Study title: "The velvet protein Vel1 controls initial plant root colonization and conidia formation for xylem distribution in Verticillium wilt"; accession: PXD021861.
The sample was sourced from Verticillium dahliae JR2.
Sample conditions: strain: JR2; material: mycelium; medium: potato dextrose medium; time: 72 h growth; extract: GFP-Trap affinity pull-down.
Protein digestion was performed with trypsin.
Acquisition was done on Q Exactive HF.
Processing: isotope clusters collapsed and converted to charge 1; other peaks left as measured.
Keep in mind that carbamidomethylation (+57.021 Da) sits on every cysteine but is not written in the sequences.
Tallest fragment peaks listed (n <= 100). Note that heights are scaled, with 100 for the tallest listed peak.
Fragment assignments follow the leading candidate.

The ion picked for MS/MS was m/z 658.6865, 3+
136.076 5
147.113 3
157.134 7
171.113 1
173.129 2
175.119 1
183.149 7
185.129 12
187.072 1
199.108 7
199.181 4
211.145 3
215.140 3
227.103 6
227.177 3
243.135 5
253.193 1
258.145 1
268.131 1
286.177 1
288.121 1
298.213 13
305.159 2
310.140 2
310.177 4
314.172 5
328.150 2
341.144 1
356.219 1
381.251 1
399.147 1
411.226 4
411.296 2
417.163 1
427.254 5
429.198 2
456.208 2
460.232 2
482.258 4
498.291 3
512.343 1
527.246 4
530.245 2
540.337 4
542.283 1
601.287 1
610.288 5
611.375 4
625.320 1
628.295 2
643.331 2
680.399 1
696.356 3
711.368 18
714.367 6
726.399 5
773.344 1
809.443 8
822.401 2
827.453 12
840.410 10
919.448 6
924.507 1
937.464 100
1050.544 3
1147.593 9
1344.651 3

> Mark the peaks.
147.11: y1 +K, 310.18: y2 +Y, 411.23: y3 +T, 482.26: y4 +A, 711.37: y6 +TQ, 840.41: y7 +E, 937.46: y8 +P, 1050.54: y9 +L, 1147.59: y10 +P, 185.13: b2 +LA, 298.21: b3 +I, 411.30: b4 +L, 540.34: b5 +E, 611.38: b6 +A, 726.40: b7 +D, 827.45: b8 +T, 924.51: b9 +P, 822.40: y7-H2O, 919.45: y8-H2O, 460.23: y8-H2O 2+, 809.44: b8-H2O, 157.13: a2, 512.34: a5, 171.11: internal-TP-CO, 183.15: internal-PL-CO, 187.07: internal-AD, 199.11: internal-TP, 199.18: internal-IL-CO, 211.15: internal-PL, 215.14: internal-LE-CO, 227.10: internal-PE, 227.18: internal-IL, 243.14: internal-LE, 288.12: internal-ADT, 310.14: internal-PET-H2O, 314.17: internal-LEA, 328.15: internal-PET, 356.22: internal-ILE, 417.16: internal-EADT, 427.25: internal-AILE, 429.20: internal-LEAD, 456.21: internal-PETQ, 527.25: internal-PETQA, 628.30: internal-PETQAT, 136.08: immonium Y

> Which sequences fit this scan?
- LAILEADTPLPETQATYK [0.99]

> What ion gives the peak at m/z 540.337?
Identity of m/z 540.337: b5 - the first 5 residues (LAILE), charge 1+.

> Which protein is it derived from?
Glutamine amidotransferase domain-containing protein (BJF96_g8349, A0AA44WCG6), residues 10 to 27 (shared; other genes: 1).

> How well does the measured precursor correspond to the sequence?
Error +1.0 ppm vs. calculated m/z 658.6859.